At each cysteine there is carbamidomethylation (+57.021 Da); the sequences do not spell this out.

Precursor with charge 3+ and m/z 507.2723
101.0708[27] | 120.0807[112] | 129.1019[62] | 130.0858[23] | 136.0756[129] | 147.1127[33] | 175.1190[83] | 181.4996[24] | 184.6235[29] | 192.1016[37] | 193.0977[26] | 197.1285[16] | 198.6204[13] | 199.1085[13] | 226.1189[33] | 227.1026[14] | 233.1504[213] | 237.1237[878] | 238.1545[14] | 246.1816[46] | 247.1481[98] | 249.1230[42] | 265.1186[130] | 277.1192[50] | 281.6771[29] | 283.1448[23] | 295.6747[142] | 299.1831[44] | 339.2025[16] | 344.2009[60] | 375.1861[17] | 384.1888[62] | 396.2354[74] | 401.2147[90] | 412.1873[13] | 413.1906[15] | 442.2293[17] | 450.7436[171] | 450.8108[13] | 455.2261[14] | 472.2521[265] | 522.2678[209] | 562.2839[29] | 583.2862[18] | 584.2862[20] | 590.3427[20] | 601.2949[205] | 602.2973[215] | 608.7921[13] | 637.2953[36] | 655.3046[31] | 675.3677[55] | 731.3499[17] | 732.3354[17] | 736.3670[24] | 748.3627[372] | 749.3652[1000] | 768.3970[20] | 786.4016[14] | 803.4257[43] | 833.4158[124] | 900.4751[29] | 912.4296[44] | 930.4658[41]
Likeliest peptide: AARPPPPPVDPYSR, probability 0.99
Modified residues: none; Elemental formula: C69H106N20O19; Precursor mass error: +0.5 ppm; Bonds covered: 9 of 13; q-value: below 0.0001; From protein: Dolichyl-diphosphooligosaccharide--protein glycosyltransferase subunit 2 (KIW84_061480, A0A9D5A592)
Peaks accounted for:
522.2678  y4
295.6747  b6(2+)
136.0756  imm Y
833.4158  y7
247.1481  b5(2+)
175.1190  y1
396.2354  b4
344.2009  b7(2+)
299.1831  b3
930.4658  y8
637.2953  y5
736.3670  y6
590.3427  b6
198.6204  b4(2+)
Probable co-eluting peptide: IPQISNDVK [z=2] - y1 147.1127, y2 246.1816, b3 339.2025, y5 562.2839, y6 675.3677, y7 803.4257, y8 900.4751

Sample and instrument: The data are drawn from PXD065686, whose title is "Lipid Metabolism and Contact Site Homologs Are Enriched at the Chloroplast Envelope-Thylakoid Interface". organism=Lathyrus oleraceus. The sample: material: chloroplast membrane fraction; extract: sucrose gradient membrane fraction, in-gel tryptic digest. Proteins were proteolysed with trypsin. The instrument was Orbitrap Eclipse.